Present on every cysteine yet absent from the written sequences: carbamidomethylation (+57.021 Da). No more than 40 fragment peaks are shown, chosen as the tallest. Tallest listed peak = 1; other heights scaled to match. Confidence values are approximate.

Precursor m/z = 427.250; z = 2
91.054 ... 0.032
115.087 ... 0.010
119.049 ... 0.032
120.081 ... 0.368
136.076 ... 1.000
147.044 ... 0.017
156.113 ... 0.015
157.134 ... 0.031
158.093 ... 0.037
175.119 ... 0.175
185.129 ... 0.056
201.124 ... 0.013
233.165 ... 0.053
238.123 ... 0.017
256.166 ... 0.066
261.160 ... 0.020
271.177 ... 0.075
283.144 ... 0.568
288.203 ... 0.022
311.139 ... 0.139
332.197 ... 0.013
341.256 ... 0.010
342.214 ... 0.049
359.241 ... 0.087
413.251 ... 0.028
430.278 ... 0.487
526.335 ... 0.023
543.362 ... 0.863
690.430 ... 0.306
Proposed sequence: YFIAALR
Match confidence: near certain, 99%
Not ruled out: nothing close
PTMs: none; Calculated mass: 852.4858 Da; Matched intensity: 97%; Backbone bonds with an ion: 6 of 6; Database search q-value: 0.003; Source protein: Mitochondrial antiviral-signaling protein (MAVS, Q7Z434); Position in protein: 71-77; Taxon: Homo sapiens; Cleavage: one end was not made by the enzyme
What each peak is:
136.076  imm. Y
543.362  y(5)
283.144  a(2)
430.278  y(4)
120.081  imm. F
690.430  y(6)
175.119  y(1)
311.139  b(2)
359.241  y(3)
271.177  y(2)-NH3
256.166  int IAA
185.129  int IA
233.165  int FI-CO
342.214  y(3)-NH3
158.093  y(1)-NH3
157.134  int IA-CO
413.251  y(4)-NH3
526.335  y(5)-NH3
288.203  y(2)
261.160  int FI
332.197  int FIA

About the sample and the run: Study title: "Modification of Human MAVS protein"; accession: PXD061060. The biological material was derived from Homo sapiens. Conditions of this sample: strain: HEK293; material: immunoprecipitated MAVS protein gel band; genotype: MAVS overexpression (plasmid transfection); time: 24 h after transfection; extract: MAVS immunoprecipitation, in-gel trypsin digest. For digestion, trypsin was used. Measured on Orbitrap Exploris 480 (HCD).